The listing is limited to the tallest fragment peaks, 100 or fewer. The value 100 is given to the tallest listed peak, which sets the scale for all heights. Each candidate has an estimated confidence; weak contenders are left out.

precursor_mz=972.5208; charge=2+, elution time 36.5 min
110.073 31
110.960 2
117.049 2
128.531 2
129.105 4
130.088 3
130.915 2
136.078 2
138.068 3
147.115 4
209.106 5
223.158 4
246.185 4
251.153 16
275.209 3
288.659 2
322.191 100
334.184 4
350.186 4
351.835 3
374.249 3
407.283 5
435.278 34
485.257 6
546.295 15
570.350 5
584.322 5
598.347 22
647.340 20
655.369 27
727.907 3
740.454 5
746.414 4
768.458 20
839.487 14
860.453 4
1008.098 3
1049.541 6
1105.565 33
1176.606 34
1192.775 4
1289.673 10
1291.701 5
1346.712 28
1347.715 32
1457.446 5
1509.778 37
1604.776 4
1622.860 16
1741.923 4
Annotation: 322.191 (b3), 1509.778 (y15), 1176.606 (y12), 435.278 (b4), 1105.565 (y11), 1347.715 (y14 M+1), 110.073 (imm H), 1346.712 (y14), 655.369 (b6), 598.347 (b5), 647.340 (y6), 768.458 (b7), 1622.860 (y16), 251.153 (internal-HL), 546.295 (y5), 839.487 (b8), 1289.673 (y13), 485.257 (internal-AHLY), 407.283 (a4), 570.350 (a5), 740.454 (a7), 209.106 (internal-AH), 246.185 (y2), 1741.923 (y17-H2O), 147.115 (y1), 860.453 (y8), 746.414 (y7), 223.158 (internal-HL-CO), 129.105 (y1-H2O), 374.249 (y3), 130.088 (y1-NH3), 136.078 (imm Y)
Top hit: IAHLYGIAGSTNVTGDQVK
Certainty: 99%
PTMs: none | Elemental formula: C85H138N24O28 | Error: +8.1 ppm | Intensity explained: 90% | Taxon: Homo sapiens | Residues whose order the peaks leave open: I1-H3, G9-T11, G15-D16

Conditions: The origin of the sample is Homo sapiens. For these spectra the fragmentation method was HCD.